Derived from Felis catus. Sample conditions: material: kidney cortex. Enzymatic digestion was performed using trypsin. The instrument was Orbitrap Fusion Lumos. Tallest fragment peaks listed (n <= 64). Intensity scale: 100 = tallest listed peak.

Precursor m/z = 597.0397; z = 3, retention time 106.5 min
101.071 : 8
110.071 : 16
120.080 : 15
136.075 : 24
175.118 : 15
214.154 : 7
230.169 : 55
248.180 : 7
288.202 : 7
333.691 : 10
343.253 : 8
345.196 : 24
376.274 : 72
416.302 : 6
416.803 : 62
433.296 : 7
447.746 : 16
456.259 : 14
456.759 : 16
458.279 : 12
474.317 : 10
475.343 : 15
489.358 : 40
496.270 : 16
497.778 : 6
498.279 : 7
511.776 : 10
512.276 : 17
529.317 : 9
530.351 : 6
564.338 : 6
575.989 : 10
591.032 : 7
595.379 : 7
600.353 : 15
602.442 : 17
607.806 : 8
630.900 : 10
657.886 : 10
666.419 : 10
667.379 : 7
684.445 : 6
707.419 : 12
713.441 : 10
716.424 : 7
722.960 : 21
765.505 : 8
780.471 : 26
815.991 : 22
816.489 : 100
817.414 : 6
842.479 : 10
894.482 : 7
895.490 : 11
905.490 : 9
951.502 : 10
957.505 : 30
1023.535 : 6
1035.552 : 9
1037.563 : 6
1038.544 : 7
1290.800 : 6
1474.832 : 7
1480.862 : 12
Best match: (tmt)-DLAALEDK(tmt)VK(tmt), probability 99%
PTMs: a TMT 6/10/11-plex tag on the N-terminus, a TMT 6/10/11-plex tag on K8 and a TMT 6/10/11-plex tag on K10 | Calculated mass: 1788.0965 Da | Mass error: +0.4 ppm | Backbone bonds with an ion: 9 of 9 | Species: Felis catus
Ion assignments:
230.169	intact tag
345.196	b(1)
376.274	y(1)
416.803	y(3)²⁺
458.279	b(2)
474.317	y(4)²⁺
475.343	y(2)
529.317	b(3)
591.032	prec-H2O³⁺
595.379	y(6)²⁺
600.353	b(4)
630.900	y(7)²⁺
657.886	b(8)²⁺
666.419	y(8)²⁺
707.419	b(9)²⁺
713.441	b(5)
722.960	y(9)²⁺
842.479	b(6)
957.505	b(7)